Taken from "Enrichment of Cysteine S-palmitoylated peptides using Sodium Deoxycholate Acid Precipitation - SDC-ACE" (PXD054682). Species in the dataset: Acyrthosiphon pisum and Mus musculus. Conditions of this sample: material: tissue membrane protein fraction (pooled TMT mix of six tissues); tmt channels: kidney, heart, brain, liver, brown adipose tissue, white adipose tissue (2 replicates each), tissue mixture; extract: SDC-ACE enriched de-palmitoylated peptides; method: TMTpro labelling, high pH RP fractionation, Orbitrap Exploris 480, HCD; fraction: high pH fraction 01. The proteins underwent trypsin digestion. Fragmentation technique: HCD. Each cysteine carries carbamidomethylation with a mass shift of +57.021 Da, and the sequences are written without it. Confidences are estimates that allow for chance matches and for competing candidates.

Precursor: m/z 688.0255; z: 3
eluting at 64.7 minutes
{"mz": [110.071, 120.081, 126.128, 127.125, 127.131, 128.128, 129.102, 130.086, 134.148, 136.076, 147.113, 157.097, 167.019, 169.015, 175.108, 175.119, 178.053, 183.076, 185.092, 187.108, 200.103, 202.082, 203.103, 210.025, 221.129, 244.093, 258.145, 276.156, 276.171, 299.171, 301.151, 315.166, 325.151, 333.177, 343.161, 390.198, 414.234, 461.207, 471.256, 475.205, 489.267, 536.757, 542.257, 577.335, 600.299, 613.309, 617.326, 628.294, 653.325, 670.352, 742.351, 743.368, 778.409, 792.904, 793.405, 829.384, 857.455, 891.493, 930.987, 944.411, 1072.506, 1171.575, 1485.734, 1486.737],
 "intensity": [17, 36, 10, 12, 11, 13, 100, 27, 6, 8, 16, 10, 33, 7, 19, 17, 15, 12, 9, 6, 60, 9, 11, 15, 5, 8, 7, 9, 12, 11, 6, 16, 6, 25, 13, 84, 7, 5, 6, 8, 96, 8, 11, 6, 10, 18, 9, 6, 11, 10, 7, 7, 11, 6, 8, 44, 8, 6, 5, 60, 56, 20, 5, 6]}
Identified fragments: 120.081 = immonium F | 136.076 = immonium Y | 175.108 = a2 | 175.119 = y1 | 185.092 = b2-H2O | 203.103 = b2 | 301.151 = int(VSN) | 315.166 = int(SNL) | 414.234 = int(VSNL) | 536.757 = y8²⁺ | 577.335 = b5 | 613.309 = y4 | 742.351 = y5 | 743.368 = y12²⁺ | 778.409 = b7 | 792.904 = y13²⁺ | 793.405 = y13²⁺ iso1 | 829.384 = y6 | 891.493 = b8 | 944.411 = y7 | 1072.506 = y8 | 1171.575 = y9 | 1485.734 = y12 | 1486.737 = y12 iso1
Sequences that fit: {"TTFKVSNLVKDSEYQFR": "almost certain"}
PTMs: none | Formula: C93H144N24O29 | Calculated monoisotopic mass: 2061.0531 Da | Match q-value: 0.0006 | Protein: Titin (Ttn, A2ASS6) | Residues whose order the peaks leave open: F3-K4, S6-N7, Y14-F16